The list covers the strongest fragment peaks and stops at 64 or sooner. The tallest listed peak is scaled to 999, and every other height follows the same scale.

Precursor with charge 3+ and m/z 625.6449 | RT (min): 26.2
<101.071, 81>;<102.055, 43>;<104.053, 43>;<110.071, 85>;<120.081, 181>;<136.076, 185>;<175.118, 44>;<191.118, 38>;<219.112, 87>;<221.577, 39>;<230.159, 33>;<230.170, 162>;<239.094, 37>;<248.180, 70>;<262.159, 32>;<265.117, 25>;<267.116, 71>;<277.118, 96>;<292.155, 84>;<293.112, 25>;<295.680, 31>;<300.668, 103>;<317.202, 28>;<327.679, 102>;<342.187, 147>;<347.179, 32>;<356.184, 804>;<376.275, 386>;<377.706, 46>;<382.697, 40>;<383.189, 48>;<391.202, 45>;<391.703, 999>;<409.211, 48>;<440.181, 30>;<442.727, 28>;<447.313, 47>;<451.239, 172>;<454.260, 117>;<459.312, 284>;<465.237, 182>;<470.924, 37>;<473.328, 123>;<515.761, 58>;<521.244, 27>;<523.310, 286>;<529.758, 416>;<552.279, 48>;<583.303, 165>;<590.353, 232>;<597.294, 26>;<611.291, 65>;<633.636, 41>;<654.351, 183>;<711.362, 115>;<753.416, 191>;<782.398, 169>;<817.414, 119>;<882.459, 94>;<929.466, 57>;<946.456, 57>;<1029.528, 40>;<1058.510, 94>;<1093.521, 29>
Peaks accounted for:
ion	m/z
imm. Q	101.071
imm. E	102.055
imm. M	104.053
imm. H	110.071
imm. F	120.081
imm. Y	136.076
internal-AF-CO	191.118
internal-AF	219.112
y2-CH4SO++	230.159
tag ion	230.170
y2++	262.159
internal-EY-CO	265.117
internal-FE	277.118
b3++	292.155
internal-EY	293.112
y3-CH4SO++	295.680
b1	317.202
y3++	327.679
b4-H2O++	347.179
b4++	356.184
y1	376.275
b5-H2O++	382.697
b5-NH3++	383.189
b5++	391.703
y4++	409.211
internal-FEY	440.181
b2	454.260
y2-CH4SO	459.312
b6++	465.237
b7-NH3++	521.244
y2	523.310
b7++	529.758
b3	583.303
y3-CH4SO	590.353
b8++	611.291
y3	654.351
b4	711.362
y4-CH4SO	753.416
b5	782.398
y4	817.414
y5-CH4SO	882.459
b6	929.466
y5	946.456
y6-CH4SO	1029.528
b7	1058.510
y6	1093.521
Proposed sequence: [TMT6plex]-SHEQAFEYMM[Oxidation]K[TMT6plex] (very strong)
Modifications: a TMT 6/10/11-plex tag on the N-terminus, oxidation on M10 and a TMT 6/10/11-plex tag on K11
Formula: C77[13C]8H129N17[15N]2O24S2
Mass error: +1.1 ppm
Share of listed intensity explained: 85%
Bonds covered: 10 of 10
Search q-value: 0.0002
Order taken from the database: none

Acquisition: Sample: Oceanidesulfovibrio marinus. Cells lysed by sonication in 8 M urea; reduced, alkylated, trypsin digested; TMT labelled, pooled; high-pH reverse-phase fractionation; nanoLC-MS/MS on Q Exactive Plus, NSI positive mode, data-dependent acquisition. The digesting enzyme was trypsin. Fragmentation was carried out by HCD, with Q Exactive Plus as the instrument.